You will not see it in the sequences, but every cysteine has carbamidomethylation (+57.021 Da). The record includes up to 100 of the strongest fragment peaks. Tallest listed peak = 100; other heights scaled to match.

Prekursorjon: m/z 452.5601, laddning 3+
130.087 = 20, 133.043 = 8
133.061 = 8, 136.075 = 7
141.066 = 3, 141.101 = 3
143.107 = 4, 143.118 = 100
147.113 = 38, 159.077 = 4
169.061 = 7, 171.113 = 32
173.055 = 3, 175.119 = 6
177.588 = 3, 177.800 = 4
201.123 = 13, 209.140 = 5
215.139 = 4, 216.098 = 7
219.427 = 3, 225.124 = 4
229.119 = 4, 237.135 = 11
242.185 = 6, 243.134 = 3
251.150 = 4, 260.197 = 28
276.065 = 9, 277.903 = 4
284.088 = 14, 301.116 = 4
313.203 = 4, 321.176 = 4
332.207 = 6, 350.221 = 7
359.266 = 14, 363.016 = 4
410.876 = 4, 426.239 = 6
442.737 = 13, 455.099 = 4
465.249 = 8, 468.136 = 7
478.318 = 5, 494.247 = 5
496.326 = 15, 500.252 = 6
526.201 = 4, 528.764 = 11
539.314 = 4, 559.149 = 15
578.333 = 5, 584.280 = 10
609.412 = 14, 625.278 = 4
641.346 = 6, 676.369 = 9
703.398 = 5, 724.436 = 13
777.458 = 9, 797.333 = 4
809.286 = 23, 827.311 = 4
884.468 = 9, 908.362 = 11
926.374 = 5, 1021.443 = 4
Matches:
- AVEGDCDIHVLK - high, 99%
Modifications: only the fixed ones | Elemental formula: C57H94N16O20S | Precursor mass error: +2.5 ppm | Bond coverage: 10 of 11 | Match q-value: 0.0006 | Organism: Bos taurus | Order taken from the database: A1-V2
Ions assigned:
147.113,y1
260.197,y2
359.266,y3
496.326,y4
609.412,y5
724.436,y6
884.468,y7
442.737,y7^2+
500.252,y8^2+
528.764,y9^2+
171.113,b2
130.087,y1-NH3
242.185,y2-H2O
584.280,y10-H2O^2+
143.118,a2
173.055,int. GD
201.123,int. VE-CO
209.140,int. HV-CO
229.119,int. VE
237.135,int. HV
251.150,int. IH
276.065,int. DC
350.221,int. IHV
465.249,int. DIHV
133.043,immonium C(cam)

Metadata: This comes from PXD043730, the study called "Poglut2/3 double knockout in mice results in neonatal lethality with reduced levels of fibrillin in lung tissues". The sample material stems from Mus musculus. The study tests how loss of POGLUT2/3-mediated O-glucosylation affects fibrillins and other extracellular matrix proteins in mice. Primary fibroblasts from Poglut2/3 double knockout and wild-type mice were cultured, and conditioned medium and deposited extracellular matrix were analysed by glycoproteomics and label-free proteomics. Digestion enzyme: trypsin. Fragmentation: HCD; instrument: Q Exactive.